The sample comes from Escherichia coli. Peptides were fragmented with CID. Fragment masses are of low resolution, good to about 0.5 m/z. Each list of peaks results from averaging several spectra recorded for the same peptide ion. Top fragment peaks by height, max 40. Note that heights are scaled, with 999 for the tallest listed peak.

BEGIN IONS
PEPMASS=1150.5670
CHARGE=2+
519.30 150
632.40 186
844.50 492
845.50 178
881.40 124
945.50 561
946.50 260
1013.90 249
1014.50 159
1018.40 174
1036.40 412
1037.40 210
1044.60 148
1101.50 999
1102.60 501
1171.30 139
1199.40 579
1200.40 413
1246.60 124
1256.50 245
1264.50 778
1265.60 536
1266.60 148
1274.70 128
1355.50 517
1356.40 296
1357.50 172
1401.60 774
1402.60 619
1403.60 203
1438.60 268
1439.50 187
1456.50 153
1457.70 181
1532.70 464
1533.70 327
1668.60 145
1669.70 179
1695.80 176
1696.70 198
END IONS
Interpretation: TGDLFAYMHYGVTPDILTSAK
How sure: 0.99
Runners-up: none
Mods: none | Formula: C105H158N24O32S | Monoisotopic mass: 2299.1195 Da | Taxon: Escherichia coli | Residues whose order the peaks leave open: T1-D3, L4-A6, P14-D15, L17-K21
Explained peaks: 519.30 y5, 632.40 y6, 844.50 y8, 845.50 y8 isotope, 881.40 b8-H2O, 945.50 y9, 946.50 y9 isotope, 1013.90 y18++, 1018.40 b9-H2O, 1036.40 b9, 1037.40 b9 isotope, 1044.60 y10, 1101.50 y11, 1102.60 y11 isotope, 1199.40 b10, 1200.40 b10 isotope, 1246.60 y12-H2O, 1256.50 b11, 1264.50 y12, 1265.60 y12 isotope, 1355.50 b12, 1356.40 b12 isotope, 1401.60 y13, 1402.60 y13 isotope, 1438.60 b13-H2O, 1439.50 b13-H2O isotope, 1456.50 b13, 1532.70 y14, 1533.70 y14 isotope, 1668.60 b15, 1669.70 b15 isotope, 1695.80 y15, 1696.70 y15 isotope